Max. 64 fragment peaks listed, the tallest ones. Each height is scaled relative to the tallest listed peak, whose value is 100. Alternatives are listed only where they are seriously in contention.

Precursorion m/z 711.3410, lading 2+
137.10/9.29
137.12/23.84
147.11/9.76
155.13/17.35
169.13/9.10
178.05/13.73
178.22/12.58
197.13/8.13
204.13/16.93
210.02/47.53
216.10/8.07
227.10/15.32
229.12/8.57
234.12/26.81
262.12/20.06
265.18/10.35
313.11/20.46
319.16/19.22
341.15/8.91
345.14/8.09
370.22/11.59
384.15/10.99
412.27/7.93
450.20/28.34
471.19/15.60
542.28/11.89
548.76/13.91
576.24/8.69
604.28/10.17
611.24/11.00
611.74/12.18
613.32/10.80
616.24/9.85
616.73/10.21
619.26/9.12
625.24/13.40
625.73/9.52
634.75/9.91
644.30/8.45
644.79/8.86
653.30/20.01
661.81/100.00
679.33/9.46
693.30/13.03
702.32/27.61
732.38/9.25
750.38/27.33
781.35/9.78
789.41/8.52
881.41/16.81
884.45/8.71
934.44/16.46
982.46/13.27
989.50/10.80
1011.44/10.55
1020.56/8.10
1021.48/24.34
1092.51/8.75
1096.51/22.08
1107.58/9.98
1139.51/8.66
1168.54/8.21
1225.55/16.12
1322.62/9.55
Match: VPENTMHAMQQK[+8.0142]
Match confidence: firm
Mass error: -0.6 ppm | Taxon: Homo sapiens | Observed mass: 1420.667 Da | Order not shown by the fragments: none
Annotated peaks:
137.10/9.29 "?"
137.12/23.84 "y1-H2O"
147.11/9.76 "?"
155.13/17.35 "y1"
169.13/9.10 "a2"
178.05/13.73 "?"
178.22/12.58 "?"
197.13/8.13 "b2"
204.13/16.93 "?"
210.02/47.53 "?"
216.10/8.07 "?"
227.10/15.32 "?"
229.12/8.57 "?"
234.12/26.81 "?"
262.12/20.06 "?"
265.18/10.35 "y2-H2O"
313.11/20.46 "?"
319.16/19.22 "?"
341.15/8.91 "int(PEN)"
345.14/8.09 "int(ENT)"
370.22/11.59 "?"
384.15/10.99 "?"
412.27/7.93 "?"
450.20/28.34 "?"
471.19/15.60 "int(MHAM)"
542.28/11.89 "y4"
548.76/13.91 "y9²⁺"
576.24/8.69 "?"
604.28/10.17 "y10-H2O²⁺"
611.24/11.00 "?"
611.74/12.18 "?"
613.32/10.80 "y5"
616.24/9.85 "?"
616.73/10.21 "?"
619.26/9.12 "?"
625.24/13.40 "?"
625.73/9.52 "?"
634.75/9.91 "?"
644.30/8.45 "?"
644.79/8.86 "?"
653.30/20.01 "y11-NH3²⁺"
661.81/100.00 "y11²⁺"
679.33/9.46 "?"
693.30/13.03 "?"
702.32/27.61 "precursor-H2O²⁺"
732.38/9.25 "?"
750.38/27.33 "y6"
781.35/9.78 "?"
789.41/8.52 "?"
881.41/16.81 "y7"
884.45/8.71 "?"
934.44/16.46 "?"
982.46/13.27 "y8"
989.50/10.80 "?"
1011.44/10.55 "b9"
1020.56/8.10 "?"
1021.48/24.34 "?"
1092.51/8.75 "?"
1096.51/22.08 "y9"
1107.58/9.98 "?"
1139.51/8.66 "b10"
1168.54/8.21 "?"
1225.55/16.12 "y10"
1322.62/9.55 "y11"

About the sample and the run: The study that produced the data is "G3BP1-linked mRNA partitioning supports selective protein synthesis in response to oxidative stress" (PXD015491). The sample is from Homo sapiens. The sample: strain: PC-3; material: cells; extract: streptavidin pull-down of APEX-biotinylated proteins; silac mix: light empty-vector APEX control and heavy APEX-G3BP1. The sample was digested using trypsin. Which instrument and fragmentation? Orbitrap Fusion Lumos and HCD.